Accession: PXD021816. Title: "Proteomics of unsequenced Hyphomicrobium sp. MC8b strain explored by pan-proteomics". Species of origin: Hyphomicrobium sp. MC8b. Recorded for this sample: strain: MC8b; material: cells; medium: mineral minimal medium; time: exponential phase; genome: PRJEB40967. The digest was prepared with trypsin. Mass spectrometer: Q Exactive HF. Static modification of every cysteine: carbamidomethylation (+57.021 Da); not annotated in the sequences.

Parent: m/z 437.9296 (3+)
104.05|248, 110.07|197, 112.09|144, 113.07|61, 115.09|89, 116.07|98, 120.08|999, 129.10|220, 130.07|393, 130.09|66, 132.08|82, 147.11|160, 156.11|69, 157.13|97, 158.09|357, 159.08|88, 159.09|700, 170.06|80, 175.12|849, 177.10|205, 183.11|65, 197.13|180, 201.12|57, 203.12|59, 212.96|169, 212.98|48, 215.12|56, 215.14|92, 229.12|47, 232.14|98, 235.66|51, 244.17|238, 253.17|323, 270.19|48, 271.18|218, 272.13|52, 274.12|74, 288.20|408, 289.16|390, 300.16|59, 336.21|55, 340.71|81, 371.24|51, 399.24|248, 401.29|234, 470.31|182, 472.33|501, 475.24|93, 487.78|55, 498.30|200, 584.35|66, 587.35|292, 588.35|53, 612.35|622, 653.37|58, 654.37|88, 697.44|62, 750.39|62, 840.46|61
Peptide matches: {"LREVNLDAILR": "99%"}
Chemical formula: C57H102N18O17 | Precursor mass error: -0.0 ppm | Bonds covered: 9 of 10 | Order not shown by the fragments: L1-R2
Annotated peaks: 175.12 (y1), 612.35 (b5), 472.33 (y4), 288.20 (y2), 158.09 (y1-17), 253.17 (b2-17), 587.35 (y5), 399.24 (b3), 401.29 (y3), 271.18 (y2-17), 498.30 (b4), 470.31 (a4), 112.09 (imm R-17), 584.35 (a5), 840.46 (b7), 300.16 (internal LDA), 201.12 (internal EV-28), 371.24 (a3), 270.19 (b2), 229.12 (internal EV)